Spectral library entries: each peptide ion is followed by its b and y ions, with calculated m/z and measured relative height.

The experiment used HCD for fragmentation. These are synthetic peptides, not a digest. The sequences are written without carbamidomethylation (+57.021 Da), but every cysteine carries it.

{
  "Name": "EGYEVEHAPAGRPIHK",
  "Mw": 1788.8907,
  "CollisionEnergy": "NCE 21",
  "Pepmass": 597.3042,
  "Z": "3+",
  "msms": [[147.113, 333, "y1"], [542.312, 333, "y10++"], [606.833, 999, "y11++"], [656.368, 666, "y12++"], [720.889, 666, "y13++"], [822.400, 999, "b15++"]]
}

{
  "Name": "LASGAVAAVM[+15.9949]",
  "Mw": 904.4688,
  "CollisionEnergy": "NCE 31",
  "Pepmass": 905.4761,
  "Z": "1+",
  "msms": [[166.053, 999, "y1"], [185.128, 150, "b2"], [265.122, 440, "y2"], [329.182, 110, "b4"], [336.159, 310, "y3"], [400.219, 340, "b5"], [407.196, 410, "y4"], [499.287, 539, "b6"], [570.325, 669, "b7"], [641.362, 529, "b8"]]
}

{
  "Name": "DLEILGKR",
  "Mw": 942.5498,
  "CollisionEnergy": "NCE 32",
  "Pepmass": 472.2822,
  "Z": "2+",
  "msms": [[175.119, 170, "y1"], [229.118, 659, "b2"], [237.163, 30, "y4++"], [293.705, 60, "y5++"], [303.214, 30, "y2"], [358.161, 529, "b3"], [358.227, 140, "y6++"], [360.235, 480, "y3"], [414.769, 110, "y7++"], [471.245, 100, "b4"], [473.319, 819, "y4"], [586.404, 789, "y5"], [715.446, 999, "y6"]]
}